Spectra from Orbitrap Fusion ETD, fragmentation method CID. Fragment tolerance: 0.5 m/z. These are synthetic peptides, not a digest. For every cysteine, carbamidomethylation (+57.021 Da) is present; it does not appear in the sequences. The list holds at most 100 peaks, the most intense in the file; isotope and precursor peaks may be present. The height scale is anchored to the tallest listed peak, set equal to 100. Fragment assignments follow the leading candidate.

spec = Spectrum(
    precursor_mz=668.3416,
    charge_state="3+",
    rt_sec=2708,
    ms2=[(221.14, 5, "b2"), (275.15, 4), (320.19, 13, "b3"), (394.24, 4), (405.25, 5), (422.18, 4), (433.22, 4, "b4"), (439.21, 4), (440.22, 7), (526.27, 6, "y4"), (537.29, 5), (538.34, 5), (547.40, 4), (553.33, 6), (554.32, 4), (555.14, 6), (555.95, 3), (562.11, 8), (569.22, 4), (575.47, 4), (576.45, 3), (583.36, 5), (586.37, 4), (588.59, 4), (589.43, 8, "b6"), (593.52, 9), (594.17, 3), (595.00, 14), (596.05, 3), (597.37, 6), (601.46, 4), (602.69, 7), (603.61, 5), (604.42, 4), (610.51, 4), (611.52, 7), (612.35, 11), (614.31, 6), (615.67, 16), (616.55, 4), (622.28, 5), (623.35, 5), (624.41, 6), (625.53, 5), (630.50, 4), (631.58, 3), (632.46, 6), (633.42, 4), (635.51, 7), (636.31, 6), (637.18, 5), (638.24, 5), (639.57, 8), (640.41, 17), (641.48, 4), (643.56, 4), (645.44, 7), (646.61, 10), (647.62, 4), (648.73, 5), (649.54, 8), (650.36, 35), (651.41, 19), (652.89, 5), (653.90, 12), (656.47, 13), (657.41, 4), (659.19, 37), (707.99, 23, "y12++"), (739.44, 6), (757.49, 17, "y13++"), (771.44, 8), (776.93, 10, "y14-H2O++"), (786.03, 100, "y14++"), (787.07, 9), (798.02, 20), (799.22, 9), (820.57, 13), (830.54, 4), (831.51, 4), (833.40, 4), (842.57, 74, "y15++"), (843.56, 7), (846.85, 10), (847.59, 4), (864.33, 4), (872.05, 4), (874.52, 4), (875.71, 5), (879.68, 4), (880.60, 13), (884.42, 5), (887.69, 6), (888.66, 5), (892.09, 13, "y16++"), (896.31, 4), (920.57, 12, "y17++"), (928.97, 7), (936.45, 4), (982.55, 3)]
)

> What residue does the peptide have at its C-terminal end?
Lysine (K).

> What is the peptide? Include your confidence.
1) YGVLGVLDHLHGTDTMFK, 99%

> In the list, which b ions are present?
b2, b3, b4 and b6.

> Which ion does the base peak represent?
The m/z 786.03 peak is y14++, meaning the last 14 residues (GVLDHLHGTDTMFK), charge 2+.

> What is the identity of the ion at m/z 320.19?
Peak m/z 320.19 -> b3: the first 3 residues (YGV), charge 1+.

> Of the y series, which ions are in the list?
y4, y12, y13, y14, y15, y16 and y17.